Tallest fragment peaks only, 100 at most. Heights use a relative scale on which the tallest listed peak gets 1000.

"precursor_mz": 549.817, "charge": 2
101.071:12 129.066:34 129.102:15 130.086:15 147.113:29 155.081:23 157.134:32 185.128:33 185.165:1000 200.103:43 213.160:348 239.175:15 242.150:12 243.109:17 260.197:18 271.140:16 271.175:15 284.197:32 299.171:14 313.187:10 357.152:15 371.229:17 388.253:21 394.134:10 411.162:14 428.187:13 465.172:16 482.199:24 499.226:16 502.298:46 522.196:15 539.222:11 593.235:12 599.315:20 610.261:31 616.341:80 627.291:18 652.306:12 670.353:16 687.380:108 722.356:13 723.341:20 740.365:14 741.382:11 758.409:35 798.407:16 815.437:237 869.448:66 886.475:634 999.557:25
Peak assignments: 185.165 -> a2; 886.475 -> y9; 213.160 -> b2; 815.437 -> y8; 687.380 -> y6; 616.341 -> y5; 869.448 -> y9-NH3; 502.298 -> y4; 200.103 -> int(AGA); 758.409 -> y7; 129.066 -> int(AG); 185.128 -> int(IA); 157.134 -> int(IA-CO); 284.197 -> b3; 147.113 -> y1; 999.557 -> y10; 388.253 -> y3; 599.315 -> y5-NH3; 260.197 -> y2; 371.229 -> y3-NH3; 243.109 -> int(NQ); 670.353 -> y6-NH3; 798.407 -> y8-NH3; 271.140 -> int(AGAA); 130.086 -> y1-NH3; 357.152 -> int(NNQ); 129.102 -> y1-H2O; 428.187 -> int(ANNQ); 242.150 -> int(QL); 101.071 -> Q immonium; 741.382 -> y7-NH3; 313.187 -> int(IAGA)
Sequence: VIAGAANNQLK (confident)
Monoisotopic mass: 1097.6193 Da; Explained intensity: 91%; Cleavages seen: 10 of 10; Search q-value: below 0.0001; From protein: Leucine dehydrogenase (yqiT, P54531); Species: Bacillus subtilis; Neutral mass: 1097.619 Da

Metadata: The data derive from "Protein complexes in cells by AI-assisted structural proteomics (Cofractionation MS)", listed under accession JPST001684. Sample from Bacillus subtilis subsp. subtilis str. 168. Sample details: strain: 168. Digestion of the proteins employed trypsin. These spectra were measured on Q Exactive.